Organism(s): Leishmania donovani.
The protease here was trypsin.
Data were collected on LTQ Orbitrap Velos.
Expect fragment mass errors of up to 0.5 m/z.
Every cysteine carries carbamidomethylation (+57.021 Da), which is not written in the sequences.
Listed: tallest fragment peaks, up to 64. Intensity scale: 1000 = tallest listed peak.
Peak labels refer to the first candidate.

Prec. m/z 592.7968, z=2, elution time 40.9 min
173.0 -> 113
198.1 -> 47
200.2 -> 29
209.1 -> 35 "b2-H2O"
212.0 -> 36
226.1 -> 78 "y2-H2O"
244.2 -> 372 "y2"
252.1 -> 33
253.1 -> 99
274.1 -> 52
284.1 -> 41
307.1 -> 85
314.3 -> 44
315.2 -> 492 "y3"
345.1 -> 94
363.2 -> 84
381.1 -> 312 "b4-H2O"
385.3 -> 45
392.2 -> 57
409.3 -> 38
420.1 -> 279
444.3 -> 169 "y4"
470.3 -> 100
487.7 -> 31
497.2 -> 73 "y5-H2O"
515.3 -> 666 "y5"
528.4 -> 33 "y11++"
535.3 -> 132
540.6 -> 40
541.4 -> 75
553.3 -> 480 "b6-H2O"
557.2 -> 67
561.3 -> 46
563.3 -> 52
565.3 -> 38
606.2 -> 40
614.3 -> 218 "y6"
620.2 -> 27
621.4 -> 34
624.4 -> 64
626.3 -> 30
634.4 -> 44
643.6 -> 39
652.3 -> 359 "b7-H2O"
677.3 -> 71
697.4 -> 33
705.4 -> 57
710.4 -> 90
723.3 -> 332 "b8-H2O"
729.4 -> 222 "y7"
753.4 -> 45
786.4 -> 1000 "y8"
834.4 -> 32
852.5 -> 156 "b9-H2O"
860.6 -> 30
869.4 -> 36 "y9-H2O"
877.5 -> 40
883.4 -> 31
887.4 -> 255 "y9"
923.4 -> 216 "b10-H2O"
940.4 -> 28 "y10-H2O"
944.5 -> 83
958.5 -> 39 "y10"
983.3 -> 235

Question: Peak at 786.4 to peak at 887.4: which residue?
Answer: Subtraction gives 101.0, which matches the residue mass of threonine (T) (101.0).

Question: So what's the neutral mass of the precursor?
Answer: It is 1183.579 Da, since (m/z − 1.00728) × 2 gives that value.

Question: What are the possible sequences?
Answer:
  EPATGDVAEAPK (confidence 99%)

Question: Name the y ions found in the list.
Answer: y2, y3, y4, y5, y6, y7, y8, y9, y10 and y11.

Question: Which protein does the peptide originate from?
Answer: Nucleoside transporter 2 (NT2, Q9NBV4), residues 265 to 276; it is shared, with other genes numbering 3.